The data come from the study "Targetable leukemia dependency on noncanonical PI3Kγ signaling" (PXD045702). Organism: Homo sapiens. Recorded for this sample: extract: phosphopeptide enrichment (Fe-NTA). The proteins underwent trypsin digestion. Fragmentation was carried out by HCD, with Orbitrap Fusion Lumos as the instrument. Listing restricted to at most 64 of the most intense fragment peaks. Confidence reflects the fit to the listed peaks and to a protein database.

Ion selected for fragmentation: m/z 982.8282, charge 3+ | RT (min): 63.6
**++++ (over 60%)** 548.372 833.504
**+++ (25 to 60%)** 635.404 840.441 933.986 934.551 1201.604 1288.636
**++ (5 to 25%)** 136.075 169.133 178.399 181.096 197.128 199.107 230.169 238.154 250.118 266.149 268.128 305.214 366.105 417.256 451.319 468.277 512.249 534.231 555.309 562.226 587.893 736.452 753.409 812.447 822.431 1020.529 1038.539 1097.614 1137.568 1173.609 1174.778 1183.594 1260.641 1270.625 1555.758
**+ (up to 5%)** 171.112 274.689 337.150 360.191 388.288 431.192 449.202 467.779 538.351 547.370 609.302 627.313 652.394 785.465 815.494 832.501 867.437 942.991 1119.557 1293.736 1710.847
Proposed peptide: [TMTpro]-YSPTSPTYSPTS[Phospho]PVYTPTSPK[TMTpro]
Chance of being right: 85%
Competing matches: [TMTpro]-YSPTSPTYSPT[Phospho]SPVYTPTSPK[TMTpro] (10%)
The peaks do not settle the modification site.
PTMs: a TMTpro tag on the N-terminus, phosphorylation on S12 and a TMTpro tag on K21
Elemental formula: C119[13C]14H203N24[15N]4O44P
Precursor mass error: +1.1 ppm
Intensity explained: 79%
Cleavages seen: 15 of 20
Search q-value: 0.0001
Organism: Homo sapiens
Stretches of unproven order: P3-T4, P6-T7, P10-S12, P13-V14
Fragment matches, assuming the first: 833.504 [y5], 548.372 [y2], 1288.636 [b9], 840.441 [b5], 934.551 [y6], 1201.604 [b8], 635.404 [y3], 555.309 [b2], 1097.614 [y7], 451.319 [y1], 468.277 [b1], 1038.539 [b7], 1270.625 [b9-H2O], 753.409 [b4], 736.452 [y4], 1173.609 [a8], 417.256 [y5 2+], 822.431 [b5-H2O], 136.075 [immonium Y], 562.226 [internal PTS[Phospho]PV], 1260.641 [a9], 169.133 [internal PV-CO], 1555.758 [b12-H3PO4], 1183.594 [b8-H2O], 305.214 [tag ion], 366.105 [internal PTS[Phospho]], 1020.529 [b7-H2O], 197.128 [internal PV], 199.107 [internal PT], 181.096 [internal PT-H2O], 812.447 [a5], 171.112 [internal PT-CO], 815.494 [y5-H2O], 1293.736 [y9], 274.689 [y2 2+], 360.191 [internal PVY], 467.779 [y6 2+], 449.202 [internal SPTY]